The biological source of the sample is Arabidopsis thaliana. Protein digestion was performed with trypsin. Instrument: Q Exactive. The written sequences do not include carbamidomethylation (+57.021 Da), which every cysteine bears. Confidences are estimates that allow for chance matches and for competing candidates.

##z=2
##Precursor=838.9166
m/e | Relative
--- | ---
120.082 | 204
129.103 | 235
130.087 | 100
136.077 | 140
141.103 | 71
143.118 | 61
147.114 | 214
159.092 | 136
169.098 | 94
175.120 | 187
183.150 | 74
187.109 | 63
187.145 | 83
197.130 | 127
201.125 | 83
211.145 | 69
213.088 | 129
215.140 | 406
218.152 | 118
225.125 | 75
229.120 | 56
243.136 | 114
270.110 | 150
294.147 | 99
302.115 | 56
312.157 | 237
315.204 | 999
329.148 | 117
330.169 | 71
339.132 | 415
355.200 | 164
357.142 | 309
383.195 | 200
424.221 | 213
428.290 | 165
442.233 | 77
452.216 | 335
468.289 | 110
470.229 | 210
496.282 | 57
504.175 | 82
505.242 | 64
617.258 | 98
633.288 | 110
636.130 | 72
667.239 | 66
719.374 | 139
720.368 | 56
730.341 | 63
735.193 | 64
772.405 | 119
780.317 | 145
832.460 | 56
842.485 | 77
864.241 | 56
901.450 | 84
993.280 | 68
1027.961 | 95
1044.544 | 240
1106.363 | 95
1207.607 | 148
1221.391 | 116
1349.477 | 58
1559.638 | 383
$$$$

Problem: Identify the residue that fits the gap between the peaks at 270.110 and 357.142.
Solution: With a residue mass of 87.032, serine (S) matches the gap of 87.032.

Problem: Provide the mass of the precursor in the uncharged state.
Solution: From (m/z − 1.00728) × 2 we get 1675.819 Da.

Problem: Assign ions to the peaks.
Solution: [(147.114, "y1 +K"), (218.152, "y2 +A"), (315.204, "y3 +P"), (428.290, "y4 +L"), (842.485, "y7 +WDL"), (1044.544, "y9 +SD"), (1207.607, "y10 +Y"), (213.088, "b2 +[Gln->pyro-Glu]-QT"), (270.110, "b3 +G"), (357.142, "b4 +S"), (470.229, "b5 +L"), (633.288, "b6 +Y"), (129.103, "y1-H2O"), (130.087, "y1-NH3"), (201.125, "y2-NH3"), (339.132, "b4-H2O"), (452.216, "b5-H2O"), (329.148, "a4"), (442.233, "a5"), (141.103, "int. PA-CO"), (169.098, "int. PA"), (183.150, "int. LP-CO"), (211.145, "int. LP"), (229.120, "int. DL"), (302.115, "int. DW"), (504.175, "int. SDWD"), (136.077, "immonium Y"), (159.092, "immonium W")]

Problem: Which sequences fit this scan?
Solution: {"[Gln->pyro-Glu]-QTGSLYSDWDLLPAK": "confident, 99%"}

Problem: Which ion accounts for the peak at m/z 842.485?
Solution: m/z 842.485 is identified as y7, representing the last 7 residues (WDLLPAK), charge 1+.

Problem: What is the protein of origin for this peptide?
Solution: Calreticulin-1 (CRT1, O04151), residues 195 to 209; the same sequence is also encoded elsewhere (other genes: 6).

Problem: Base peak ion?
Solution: The peak at m/z 315.204 is the ion y3, which here means the last 3 residues (PAK), charge 1+.